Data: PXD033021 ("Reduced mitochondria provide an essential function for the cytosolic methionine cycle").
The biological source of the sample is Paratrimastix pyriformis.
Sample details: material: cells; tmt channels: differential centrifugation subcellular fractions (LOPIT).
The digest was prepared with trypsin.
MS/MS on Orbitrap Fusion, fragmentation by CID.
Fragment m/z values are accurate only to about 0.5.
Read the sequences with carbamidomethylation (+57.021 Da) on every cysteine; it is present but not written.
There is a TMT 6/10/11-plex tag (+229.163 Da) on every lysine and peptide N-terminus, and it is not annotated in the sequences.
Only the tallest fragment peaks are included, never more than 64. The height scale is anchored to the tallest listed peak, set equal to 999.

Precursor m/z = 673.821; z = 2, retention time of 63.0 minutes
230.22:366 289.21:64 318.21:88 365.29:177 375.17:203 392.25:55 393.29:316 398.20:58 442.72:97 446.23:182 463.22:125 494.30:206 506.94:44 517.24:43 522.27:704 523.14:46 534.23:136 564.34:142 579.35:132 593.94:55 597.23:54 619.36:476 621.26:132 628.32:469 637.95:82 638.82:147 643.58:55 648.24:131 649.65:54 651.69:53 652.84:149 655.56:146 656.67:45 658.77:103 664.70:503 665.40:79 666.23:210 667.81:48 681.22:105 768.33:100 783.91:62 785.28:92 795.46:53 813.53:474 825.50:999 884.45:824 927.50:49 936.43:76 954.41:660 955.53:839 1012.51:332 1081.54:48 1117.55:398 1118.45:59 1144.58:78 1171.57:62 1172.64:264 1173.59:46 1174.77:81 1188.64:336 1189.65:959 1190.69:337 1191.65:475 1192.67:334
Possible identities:
1. YEGSFAAGCR | very high, 99%
Modified residues: only the fixed ones; Molecular formula: C55[13C]4H88N15[15N]O18S; Matched intensity: 57%; Protein match: MORN repeat protein (PAPYR_3777, A0ABQ8ULJ1); Protein positions: 203-212; Organism: Paratrimastix pyriformis; Order not shown by the fragments: none
Peaks accounted for:
m/z 318.21: y2-NH3
m/z 365.29: a1
m/z 375.17: y3-NH3
m/z 392.25: y3
m/z 393.29: b1
m/z 446.23: y4-NH3
m/z 463.22: y4
m/z 494.30: a2
m/z 517.24: y5-NH3
m/z 522.27: b2
m/z 523.14: b2 M+1
m/z 534.23: y5
m/z 579.35: b3
m/z 648.24: b4-H2O
m/z 664.70: prec-H2O²⁺
m/z 666.23: b4
m/z 681.22: y6
m/z 768.33: y7
m/z 795.46: b5-H2O
m/z 813.53: b5
m/z 825.50: y8
m/z 884.45: b6
m/z 927.50: a7
m/z 936.43: y9-H2O
m/z 954.41: y9
m/z 955.53: b7
m/z 1012.51: b8
m/z 1144.58: a9
m/z 1172.64: b9
m/z 1173.59: b9 M+1